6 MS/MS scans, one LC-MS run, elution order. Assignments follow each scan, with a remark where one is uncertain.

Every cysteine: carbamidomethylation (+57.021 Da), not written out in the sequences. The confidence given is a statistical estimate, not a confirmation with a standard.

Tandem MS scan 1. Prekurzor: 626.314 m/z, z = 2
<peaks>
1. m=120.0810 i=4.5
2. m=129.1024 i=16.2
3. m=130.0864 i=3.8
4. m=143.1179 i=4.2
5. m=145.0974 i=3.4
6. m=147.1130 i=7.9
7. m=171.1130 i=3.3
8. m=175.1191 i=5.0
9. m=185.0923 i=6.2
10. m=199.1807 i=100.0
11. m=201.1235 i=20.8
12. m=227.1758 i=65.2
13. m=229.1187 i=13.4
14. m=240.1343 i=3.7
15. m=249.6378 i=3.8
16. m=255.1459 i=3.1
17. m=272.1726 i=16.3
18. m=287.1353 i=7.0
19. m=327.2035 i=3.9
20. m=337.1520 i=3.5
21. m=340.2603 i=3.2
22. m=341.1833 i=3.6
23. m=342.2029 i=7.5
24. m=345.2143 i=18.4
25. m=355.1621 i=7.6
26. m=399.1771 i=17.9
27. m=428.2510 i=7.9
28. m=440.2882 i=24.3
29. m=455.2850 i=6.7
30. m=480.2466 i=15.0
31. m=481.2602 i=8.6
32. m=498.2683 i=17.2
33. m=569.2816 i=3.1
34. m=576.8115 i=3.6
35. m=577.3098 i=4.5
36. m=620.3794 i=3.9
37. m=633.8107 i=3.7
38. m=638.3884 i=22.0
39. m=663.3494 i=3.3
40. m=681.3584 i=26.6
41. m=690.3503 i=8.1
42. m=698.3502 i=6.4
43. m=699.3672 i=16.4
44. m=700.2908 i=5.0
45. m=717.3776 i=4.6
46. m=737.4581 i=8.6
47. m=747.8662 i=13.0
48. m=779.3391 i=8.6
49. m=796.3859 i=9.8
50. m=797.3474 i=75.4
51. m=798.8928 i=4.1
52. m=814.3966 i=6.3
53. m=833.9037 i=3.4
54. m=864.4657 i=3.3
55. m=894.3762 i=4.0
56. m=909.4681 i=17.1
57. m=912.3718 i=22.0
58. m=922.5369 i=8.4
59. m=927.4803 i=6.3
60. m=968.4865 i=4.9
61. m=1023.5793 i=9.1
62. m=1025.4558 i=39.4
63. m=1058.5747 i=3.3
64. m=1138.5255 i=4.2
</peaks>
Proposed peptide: LLLDPSST[Phospho]PTK
Confidence: fairly high
Alternatives: LLLDPSS[Phospho]TPTK, very low
Positional isomers that this scan does not fully resolve.
Modifications: phosphorylation on T8
Molecular formula: C52H91N12O21P
Peak annotations, assuming the first: 199.18 [a2]; 797.35 [y7]; 227.18 [b2]; 1025.46 [y9]; 912.37 [y8]; 345.21 [y3]; 399.18 [y7²⁺]; 699.37 [y7-H3PO4]; 129.10 [y1-H2O]; 779.34 [y7-H2O]; 147.11 [y1]; 428.25 [y4-H3PO4]; 342.20 [int LLD]; 455.29 [b4]; 927.48 [y9-H3PO4]; 814.40 [y8-H3PO4]; 185.09 [int PS]; 700.29 [y6]; 327.20 [y3-H2O]; 130.09 [y1-NH3]; 340.26 [b3]
Likely interfering peptide: DLTGQVPTPPVK (2+), giving 229.12 [b2]; 440.29 [y4]; 638.39 [y6]; 737.46 [y7]; 909.47 [b9]; 922.54 [y9]; 1023.58 [y10]

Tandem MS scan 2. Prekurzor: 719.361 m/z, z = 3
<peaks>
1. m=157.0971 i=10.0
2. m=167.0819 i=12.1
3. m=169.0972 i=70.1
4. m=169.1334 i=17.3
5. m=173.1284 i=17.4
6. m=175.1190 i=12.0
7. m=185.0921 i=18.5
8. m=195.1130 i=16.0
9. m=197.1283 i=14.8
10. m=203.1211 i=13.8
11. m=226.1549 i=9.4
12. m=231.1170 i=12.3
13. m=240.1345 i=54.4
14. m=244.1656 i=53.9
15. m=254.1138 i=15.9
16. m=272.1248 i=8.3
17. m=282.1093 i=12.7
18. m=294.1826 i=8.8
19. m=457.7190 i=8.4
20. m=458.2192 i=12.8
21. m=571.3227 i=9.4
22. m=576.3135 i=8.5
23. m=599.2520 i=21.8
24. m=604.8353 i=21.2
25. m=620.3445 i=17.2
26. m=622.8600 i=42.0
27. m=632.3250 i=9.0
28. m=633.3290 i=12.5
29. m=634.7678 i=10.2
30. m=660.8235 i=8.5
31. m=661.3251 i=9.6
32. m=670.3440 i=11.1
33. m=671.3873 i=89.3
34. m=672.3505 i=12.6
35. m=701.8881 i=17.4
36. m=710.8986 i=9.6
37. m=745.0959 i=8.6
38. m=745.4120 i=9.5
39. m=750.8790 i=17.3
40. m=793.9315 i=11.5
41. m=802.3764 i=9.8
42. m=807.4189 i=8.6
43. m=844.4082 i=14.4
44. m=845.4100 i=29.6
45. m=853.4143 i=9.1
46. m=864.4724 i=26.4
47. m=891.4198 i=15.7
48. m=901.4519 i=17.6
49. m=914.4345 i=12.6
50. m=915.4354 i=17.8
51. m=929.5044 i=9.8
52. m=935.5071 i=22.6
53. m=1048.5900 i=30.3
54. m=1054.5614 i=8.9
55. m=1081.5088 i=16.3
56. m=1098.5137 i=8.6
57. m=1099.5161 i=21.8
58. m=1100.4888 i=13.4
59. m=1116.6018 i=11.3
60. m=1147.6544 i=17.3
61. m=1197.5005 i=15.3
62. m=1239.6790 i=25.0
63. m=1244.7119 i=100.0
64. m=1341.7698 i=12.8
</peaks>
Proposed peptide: SPSLSPSPPS[Phospho]PIEKTPLGER
Confidence: medium
Alternatives: SPSLSPSPPSPIEKT[Phospho]PLGER, very low
Positional isomers that this scan does not fully resolve.
Peak annotations, assuming the first: 604.84 [y11-H3PO4²⁺]; 185.09 [b2]; 701.89 [y13-H3PO4²⁺]; 750.88 [y13²⁺]; 254.11 [b3-H2O]; 167.08 [b2-H2O]; 175.12 [y1]; 793.93 [y15-H3PO4²⁺]; 157.10 [a2]; 929.50 [y8]; 745.41 [y14-H3PO4²⁺]; 571.32 [y5]; 272.12 [b3]

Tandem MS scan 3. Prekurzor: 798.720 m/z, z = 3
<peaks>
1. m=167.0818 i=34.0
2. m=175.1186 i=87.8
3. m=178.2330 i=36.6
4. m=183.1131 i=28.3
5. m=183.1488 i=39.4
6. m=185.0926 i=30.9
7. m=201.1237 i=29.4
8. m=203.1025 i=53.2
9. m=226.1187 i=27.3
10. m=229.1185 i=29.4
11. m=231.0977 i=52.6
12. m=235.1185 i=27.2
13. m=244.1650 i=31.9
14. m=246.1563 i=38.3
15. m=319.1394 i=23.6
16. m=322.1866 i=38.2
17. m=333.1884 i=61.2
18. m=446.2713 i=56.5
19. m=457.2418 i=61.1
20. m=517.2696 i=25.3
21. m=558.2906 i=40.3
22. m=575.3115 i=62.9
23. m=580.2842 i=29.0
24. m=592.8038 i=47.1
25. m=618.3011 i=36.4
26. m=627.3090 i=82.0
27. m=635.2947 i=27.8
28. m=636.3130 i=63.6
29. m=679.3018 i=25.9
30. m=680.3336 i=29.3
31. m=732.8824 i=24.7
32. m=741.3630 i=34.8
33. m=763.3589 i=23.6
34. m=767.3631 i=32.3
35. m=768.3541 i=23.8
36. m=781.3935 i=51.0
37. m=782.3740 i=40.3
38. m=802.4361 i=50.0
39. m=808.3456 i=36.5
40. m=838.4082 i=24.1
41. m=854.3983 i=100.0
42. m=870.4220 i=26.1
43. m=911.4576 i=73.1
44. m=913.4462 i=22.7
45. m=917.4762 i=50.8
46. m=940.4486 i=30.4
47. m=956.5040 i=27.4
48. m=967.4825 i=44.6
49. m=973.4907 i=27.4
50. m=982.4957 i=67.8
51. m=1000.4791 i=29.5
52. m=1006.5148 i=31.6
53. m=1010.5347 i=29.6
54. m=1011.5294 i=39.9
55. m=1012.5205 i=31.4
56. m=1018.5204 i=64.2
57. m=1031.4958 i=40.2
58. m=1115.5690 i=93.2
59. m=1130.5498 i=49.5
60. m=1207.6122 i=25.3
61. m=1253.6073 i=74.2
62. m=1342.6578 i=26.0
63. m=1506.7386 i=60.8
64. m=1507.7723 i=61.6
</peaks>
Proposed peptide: GLYPGSSKPS[Phospho]PIYISSYSSPAR
Confidence: medium
Alternatives: GLYPGS[Phospho]SKPSPIYISSYSSPAR, very low; GLYPGSS[Phospho]KPSPIYISSYSSPAR, very low
Positional isomers that this scan does not fully resolve.
Peak annotations, assuming the first: 854.40 [y8]; 175.12 [y1]; 1506.74 [y14-H3PO4]; 1130.55 [y10]; 967.48 [y9]; 246.16 [y2]; 767.36 [y7]; 680.33 [y6]; 870.42 [b9-NH3]; 517.27 [y5]

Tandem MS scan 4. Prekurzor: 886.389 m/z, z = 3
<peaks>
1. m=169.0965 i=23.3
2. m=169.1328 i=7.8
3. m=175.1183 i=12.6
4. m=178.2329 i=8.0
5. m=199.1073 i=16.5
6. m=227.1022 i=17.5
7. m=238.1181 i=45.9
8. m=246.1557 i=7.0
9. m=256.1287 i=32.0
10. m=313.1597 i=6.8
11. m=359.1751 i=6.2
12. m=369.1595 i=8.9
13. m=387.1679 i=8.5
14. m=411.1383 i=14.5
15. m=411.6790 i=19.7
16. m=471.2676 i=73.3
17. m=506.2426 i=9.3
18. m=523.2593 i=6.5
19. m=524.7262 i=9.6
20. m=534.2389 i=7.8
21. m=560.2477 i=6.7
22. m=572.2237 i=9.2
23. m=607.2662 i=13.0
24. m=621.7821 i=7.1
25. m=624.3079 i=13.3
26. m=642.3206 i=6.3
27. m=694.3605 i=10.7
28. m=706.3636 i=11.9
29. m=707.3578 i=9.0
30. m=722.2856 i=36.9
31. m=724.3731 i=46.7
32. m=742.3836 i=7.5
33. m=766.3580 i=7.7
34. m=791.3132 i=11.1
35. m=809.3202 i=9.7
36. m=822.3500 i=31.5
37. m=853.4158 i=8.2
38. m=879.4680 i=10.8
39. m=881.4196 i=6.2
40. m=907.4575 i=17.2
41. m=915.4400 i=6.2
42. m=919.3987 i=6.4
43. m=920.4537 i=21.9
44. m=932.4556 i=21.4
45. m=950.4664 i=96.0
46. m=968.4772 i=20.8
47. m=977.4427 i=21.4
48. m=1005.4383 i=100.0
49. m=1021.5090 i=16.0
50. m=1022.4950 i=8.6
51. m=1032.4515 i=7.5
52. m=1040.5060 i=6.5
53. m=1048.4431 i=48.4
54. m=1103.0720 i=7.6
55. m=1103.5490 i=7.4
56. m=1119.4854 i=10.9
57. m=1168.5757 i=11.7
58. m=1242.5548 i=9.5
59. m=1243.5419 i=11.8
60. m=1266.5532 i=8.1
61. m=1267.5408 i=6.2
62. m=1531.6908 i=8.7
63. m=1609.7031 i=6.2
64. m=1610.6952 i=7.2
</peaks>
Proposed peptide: SRS[Phospho]PVDSPVPASMFAPEPSS[Phospho]PGAAR
Confidence: medium
Alternatives: SRS[Phospho]PVDSPVPASMFAPEPS[Phospho]SPGAAR, very low; S[Phospho]RSPVDSPVPASMFAPEPSS[Phospho]PGAAR, very low
Positional isomers that this scan does not fully resolve.
Peak annotations, assuming the first: 1005.44 [b9]; 950.47 [y10-H3PO4]; 471.27 [y5]; 1048.44 [y10]; 724.37 [y8-H3PO4]; 238.12 [int PAS-H2O]; 722.29 [b6]; 256.13 [int PAS]; 822.35 [y8]; 169.10 [int PA]; 977.44 [a9]; 411.68 [y8²⁺]; 227.10 [int PE]; 907.46 [b9-H3PO4]; 199.11 [int PE-CO]; 1021.51 [y11-H3PO4]; 411.14 [b3]; 624.31 [b6-H3PO4]; 607.27 [b5]; 175.12 [y1]; 1243.54 [b12-NH3]; 1168.58 [y12-H3PO4]; 791.31 [b7-H2O]; 1119.49 [y11]; 809.32 [b7]; 524.73 [y10²⁺]; 1242.55 [b12-H2O]; 387.17 [int PASM]; 853.42 [y9-H3PO4]; 1266.55 [y12]; 534.24 [int PASMF]; 1610.70 [b15 M+1]; 621.78 [b12-H2O²⁺]; 246.16 [y2]; 313.16 [b3-H3PO4]; 560.25 [y11²⁺]; 1609.70 [b15]

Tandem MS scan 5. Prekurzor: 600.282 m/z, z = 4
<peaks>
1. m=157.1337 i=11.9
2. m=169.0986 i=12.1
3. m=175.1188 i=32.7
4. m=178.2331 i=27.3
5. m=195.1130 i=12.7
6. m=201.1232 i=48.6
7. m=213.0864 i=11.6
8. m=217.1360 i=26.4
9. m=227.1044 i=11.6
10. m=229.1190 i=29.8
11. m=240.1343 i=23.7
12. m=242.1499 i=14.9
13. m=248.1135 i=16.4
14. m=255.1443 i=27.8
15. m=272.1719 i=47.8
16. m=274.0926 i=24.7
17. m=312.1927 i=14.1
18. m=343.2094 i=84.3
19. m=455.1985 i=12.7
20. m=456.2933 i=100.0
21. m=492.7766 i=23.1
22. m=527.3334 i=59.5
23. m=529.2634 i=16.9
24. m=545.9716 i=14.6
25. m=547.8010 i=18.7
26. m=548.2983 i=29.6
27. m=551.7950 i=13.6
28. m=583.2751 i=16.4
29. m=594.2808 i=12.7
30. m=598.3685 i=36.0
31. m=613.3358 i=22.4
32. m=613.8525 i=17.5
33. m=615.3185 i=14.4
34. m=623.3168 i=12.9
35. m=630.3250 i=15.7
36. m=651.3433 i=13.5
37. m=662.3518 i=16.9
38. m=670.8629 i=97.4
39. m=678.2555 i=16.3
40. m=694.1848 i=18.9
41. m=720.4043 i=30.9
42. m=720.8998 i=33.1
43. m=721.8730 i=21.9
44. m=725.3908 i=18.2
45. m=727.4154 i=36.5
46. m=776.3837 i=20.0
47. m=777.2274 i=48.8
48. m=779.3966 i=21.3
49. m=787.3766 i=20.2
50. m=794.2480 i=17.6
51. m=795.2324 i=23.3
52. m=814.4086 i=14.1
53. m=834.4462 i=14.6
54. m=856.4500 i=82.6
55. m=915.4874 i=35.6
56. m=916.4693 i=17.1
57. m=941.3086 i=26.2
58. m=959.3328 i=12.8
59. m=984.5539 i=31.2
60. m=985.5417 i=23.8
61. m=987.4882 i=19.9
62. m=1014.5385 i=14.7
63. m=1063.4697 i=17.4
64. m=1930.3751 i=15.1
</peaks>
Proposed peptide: QHSY[Phospho]DTFVDLQKEEAALAPR
Confidence: medium
Alternatives: QHS[Phospho]YDTFVDLQKEEAALAPR, very low
Positional isomers that this scan does not fully resolve.
Peak annotations, assuming the first: 456.29 [y4]; 670.86 [y12²⁺]; 343.21 [y3]; 856.45 [y8]; 527.33 [y5]; 201.12 [int DL-CO]; 272.17 [y2]; 727.42 [y7]; 598.37 [y6]; 720.90 [y13²⁺ M+1]; 175.12 [y1]; 984.55 [y9]; 720.40 [y13²⁺]; 229.12 [int DL]; 548.30 [y10-NH3²⁺]; 255.14 [y2-NH3]; 941.31 [b7-H2O]; 795.23 [b6-NH3]; 492.78 [y9²⁺]; 694.18 [b5-NH3]; 547.80 [y10-H2O²⁺]; 794.25 [b6-H2O]; 662.35 [y12-NH3²⁺]; 248.11 [b2-H2O]; 242.15 [int LQ]; 959.33 [b7]; 169.10 [int AP]

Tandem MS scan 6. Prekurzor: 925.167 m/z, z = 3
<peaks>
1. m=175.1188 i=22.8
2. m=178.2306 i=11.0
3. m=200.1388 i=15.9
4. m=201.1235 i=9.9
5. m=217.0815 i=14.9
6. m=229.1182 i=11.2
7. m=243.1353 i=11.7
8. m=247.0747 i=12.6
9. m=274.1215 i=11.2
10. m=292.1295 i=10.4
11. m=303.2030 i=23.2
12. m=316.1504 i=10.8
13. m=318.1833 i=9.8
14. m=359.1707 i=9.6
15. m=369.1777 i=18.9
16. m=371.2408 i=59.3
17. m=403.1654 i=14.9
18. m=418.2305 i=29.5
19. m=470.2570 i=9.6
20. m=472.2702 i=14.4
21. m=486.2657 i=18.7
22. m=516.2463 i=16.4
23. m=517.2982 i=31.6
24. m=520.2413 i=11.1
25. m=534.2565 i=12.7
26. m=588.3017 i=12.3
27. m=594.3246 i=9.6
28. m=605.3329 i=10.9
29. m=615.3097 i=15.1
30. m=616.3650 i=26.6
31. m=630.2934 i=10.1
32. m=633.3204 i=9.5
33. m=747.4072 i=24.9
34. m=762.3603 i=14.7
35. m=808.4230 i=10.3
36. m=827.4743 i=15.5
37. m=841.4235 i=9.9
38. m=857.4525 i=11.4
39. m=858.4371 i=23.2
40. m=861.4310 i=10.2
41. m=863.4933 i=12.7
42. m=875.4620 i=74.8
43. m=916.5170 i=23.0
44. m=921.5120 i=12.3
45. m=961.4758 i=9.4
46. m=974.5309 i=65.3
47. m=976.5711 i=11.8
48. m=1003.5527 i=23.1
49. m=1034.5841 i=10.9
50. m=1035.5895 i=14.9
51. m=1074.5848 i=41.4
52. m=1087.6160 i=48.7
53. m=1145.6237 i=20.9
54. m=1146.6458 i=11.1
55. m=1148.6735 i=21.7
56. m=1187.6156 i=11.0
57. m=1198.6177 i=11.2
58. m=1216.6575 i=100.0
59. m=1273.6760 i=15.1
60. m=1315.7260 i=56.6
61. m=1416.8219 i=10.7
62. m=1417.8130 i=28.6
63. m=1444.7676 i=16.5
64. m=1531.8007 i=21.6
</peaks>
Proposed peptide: QLLS[Phospho]PGTALILLEAQAASGFLLDPVR
Confidence: medium
Alternatives: QLLSPGT[Phospho]ALILLEAQAASGFLLDPVR, very low
Positional isomers that this scan does not fully resolve.
Peak annotations, assuming the first: 371.24 [y3]; 1074.58 [y10]; 1003.55 [y9]; 916.52 [y8]; 175.12 [y1]; 1145.62 [y11]; 486.27 [y4]; 1273.68 [y12]; 863.49 [b9-H3PO4]; 976.57 [b10-H3PO4]; 961.48 [b9]
Likely interfering peptide: LGFSEVELVQMVVDGVK (2+), giving 303.20 [y3]; 418.23 [y4]; 517.30 [y5]; 534.26 [b5]; 616.37 [y6]; 633.32 [b6]; 747.41 [y7]; 762.36 [b7]; 875.46 [y8]; 974.53 [y9]; 1087.62 [y10]; 1216.66 [y11]; 1315.73 [y12]; 1444.77 [y13]; 1531.80 [y14]

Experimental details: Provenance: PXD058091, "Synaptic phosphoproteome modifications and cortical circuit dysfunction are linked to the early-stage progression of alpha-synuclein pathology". Species of origin: Mus musculus. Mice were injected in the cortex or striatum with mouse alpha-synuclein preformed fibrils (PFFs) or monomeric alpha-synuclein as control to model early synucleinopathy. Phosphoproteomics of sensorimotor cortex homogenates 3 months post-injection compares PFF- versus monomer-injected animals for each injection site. Recorded for this sample: strain: C57; material: sensorimotor cortex homogenate; treatment: monomeric alpha-synuclein (control); time: 3 months post-injection; extract: phosphopeptide enrichment (PolyMAC). Enzyme: trypsin. Acquisition: HCD on Orbitrap Fusion Lumos.